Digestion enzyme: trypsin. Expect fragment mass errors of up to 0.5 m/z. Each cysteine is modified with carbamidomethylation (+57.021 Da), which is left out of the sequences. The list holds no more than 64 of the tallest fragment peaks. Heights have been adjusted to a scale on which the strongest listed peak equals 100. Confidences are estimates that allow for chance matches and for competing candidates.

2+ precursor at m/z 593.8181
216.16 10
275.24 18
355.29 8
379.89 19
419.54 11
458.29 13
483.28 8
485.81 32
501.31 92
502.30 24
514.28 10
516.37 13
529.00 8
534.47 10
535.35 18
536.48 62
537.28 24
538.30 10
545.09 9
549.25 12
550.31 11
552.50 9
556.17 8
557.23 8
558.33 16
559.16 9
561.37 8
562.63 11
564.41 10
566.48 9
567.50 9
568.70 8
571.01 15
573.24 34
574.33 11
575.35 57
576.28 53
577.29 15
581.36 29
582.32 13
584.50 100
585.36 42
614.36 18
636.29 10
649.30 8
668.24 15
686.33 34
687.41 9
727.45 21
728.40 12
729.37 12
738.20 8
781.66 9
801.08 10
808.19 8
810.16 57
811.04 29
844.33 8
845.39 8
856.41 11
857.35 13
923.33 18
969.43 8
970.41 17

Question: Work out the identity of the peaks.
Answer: y2+ = 275.24 | y4+ = 501.31 | y5+ = 614.36 | y6+ = 727.45 | y8+ = 970.41 | y8++ = 485.81 | y9++ = 536.48 | b5+ = 573.24 | b6+ = 686.33 | y4-H2O+ = 483.28 | b5-NH3+ = 556.17 | b6-H2O+ = 668.24 | prec-H2O++ = 584.50 | y4+ isotope = 502.30 | b5+ isotope = 574.33 | b6+ isotope = 687.41 | y6+ isotope = 728.40

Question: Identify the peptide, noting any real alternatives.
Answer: DTDQLIPEKK
Confidence: 0.99

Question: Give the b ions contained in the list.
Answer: b5 and b6.

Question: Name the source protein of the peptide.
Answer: protein-tyrosine-phosphatase (CGI_10025668, K1RCK0), residues 362 to 371 (shared; other genes: 2).

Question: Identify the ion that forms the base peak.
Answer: mz=584.50; ion=prec-H2O++; description=the whole peptide after loss of water

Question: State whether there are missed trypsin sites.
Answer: Yes: after K9 (1 in all).